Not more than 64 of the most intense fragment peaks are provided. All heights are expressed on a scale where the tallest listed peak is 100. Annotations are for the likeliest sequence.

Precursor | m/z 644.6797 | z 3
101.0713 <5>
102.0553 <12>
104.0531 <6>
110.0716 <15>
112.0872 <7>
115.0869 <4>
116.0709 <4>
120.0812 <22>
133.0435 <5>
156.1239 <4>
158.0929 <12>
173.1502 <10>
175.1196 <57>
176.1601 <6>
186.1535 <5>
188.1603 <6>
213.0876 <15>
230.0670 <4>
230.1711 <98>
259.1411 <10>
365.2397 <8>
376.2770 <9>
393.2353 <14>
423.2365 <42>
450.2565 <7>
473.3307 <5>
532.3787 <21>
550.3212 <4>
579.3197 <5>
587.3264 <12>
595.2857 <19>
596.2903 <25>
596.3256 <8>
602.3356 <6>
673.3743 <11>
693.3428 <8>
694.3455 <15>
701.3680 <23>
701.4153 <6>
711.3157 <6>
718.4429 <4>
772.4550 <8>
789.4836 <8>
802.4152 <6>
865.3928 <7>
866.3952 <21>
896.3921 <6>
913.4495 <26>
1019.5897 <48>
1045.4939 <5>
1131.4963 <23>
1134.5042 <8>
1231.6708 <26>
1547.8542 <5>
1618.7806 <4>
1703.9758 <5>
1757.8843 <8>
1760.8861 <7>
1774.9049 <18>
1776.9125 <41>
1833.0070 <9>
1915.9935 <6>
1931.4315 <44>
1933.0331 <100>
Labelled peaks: y1+ +R at 175.1196, y2+ +K(tmt) at 532.3787, y4+ +GE at 718.4429, y5+ +A at 789.4836, y7+ +MV at 1019.5897, y9+ +PD at 1231.6708, b2+ +(tmt)-EK(succ) at 587.3264, b3+ +N at 701.3680, b5+ +PD at 913.4495, y1-NH3+ at 158.0929, y4-NH3+ at 701.4153, y5-NH3+ at 772.4550, a3+ at 673.3743, E immonium at 102.0553, M immonium at 104.0531, R-NH3 immonium at 112.0872, tag ion at 230.1711
Likeliest peptide: (tmt)-EK(succ)NPDMVAGEK(tmt)R
How sure: highly likely, 90%
PTMs: a TMT 6/10/11-plex tag on the N-terminus, succinylation on K2 and a TMT 6/10/11-plex tag on K11; Precursor error: -0.8 ppm; Protein: Eukaryotic translation initiation factor 2 subunit 2 (EIF2S2, P20042); Species: Homo sapiens; Measured neutral mass: 1931.017 Da; Order not shown by the fragments: E1-K2, P4-D5, M6-V7, G9-E10

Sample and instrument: Derived from Homo sapiens. Conditions of this sample: strain: iPSC line with NKX2-1 GFP and SFTPC tdTomato reporters; material: iPSC-derived alveolar epithelial type 2 cells; genotype: doxycycline-inducible KRAS G12D in AAVS1; extract: whole proteome; tmt mix: doxycycline vs vehicle. The protein sample was treated with trypsin for digestion. The instrument in this experiment was Q Exactive HF-X. Fragment m/z values are singly charged equivalents where a charge could be assigned, and as recorded otherwise.